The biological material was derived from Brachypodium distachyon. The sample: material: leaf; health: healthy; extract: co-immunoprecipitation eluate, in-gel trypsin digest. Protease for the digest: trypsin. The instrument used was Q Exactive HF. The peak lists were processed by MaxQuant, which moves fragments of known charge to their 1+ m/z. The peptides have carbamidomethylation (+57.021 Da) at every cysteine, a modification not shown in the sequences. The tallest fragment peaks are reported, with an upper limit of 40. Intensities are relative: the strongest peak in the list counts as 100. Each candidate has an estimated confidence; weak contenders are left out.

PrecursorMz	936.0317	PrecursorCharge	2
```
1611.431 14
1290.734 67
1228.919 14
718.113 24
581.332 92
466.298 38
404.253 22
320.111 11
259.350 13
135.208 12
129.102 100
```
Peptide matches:
1. [Gln->pyro-Glu]-QLKLDPTIYDALIKEK (weak)
Matched peaks:
y3: 404.253
y11: 1290.734
b4: 466.298
b5: 581.332
y1-H2O: 129.102